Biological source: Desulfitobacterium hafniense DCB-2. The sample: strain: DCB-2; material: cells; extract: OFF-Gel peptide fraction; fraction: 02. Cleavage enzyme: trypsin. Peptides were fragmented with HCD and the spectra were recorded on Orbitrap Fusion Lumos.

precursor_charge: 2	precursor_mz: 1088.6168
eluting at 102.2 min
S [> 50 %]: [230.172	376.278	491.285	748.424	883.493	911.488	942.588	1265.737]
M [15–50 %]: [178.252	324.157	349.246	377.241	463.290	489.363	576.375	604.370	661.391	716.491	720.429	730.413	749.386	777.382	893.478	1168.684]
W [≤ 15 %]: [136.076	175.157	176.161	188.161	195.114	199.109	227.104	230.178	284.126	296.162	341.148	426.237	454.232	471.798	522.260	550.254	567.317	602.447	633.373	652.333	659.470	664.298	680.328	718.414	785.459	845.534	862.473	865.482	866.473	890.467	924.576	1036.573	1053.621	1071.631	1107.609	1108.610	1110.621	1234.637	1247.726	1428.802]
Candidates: {"[+229.1629]-FNIGSYPPEPEGGIIK[+229.1629]": 0.99}
Calculated monoisotopic mass: 2175.1982 Da | Mass error: +9.6 ppm | Bond coverage: 15 of 15 | From protein: Flagellar hook protein FlgE (Dhaf_4124, B8FTP1) | Protein positions: 160-175 | Taxon: Desulfitobacterium hafniense | Order not shown by the fragments: none
Assignments:
mz,ion
136.076,imm(Y)
195.114,internal-PP
199.109,internal-PE-CO
227.104,internal-PE
230.172,whole tag
284.126,internal-PEG
324.157,internal-PPE
341.148,internal-PEGG
349.246,a1
376.278,y1
377.241,b1
454.232,internal-PEGGI
463.290,a2
489.363,y2
491.285,b2
550.254,internal-PPEPE
567.317,internal-PEGGII
576.375,a3
602.447,y3
604.370,b3
633.373,y10++
659.470,y4
661.391,b4
716.491,y5
720.429,a5
730.413,b5-H2O
748.424,b5
845.534,y6
883.493,a6
893.478,b6-H2O
911.488,b6
924.576,y7-H2O
942.588,y7
1053.621,y8-H2O
1071.631,y8
1168.684,y9
1234.637,b9
1247.726,y10-H2O
1265.737,y10
1428.802,y11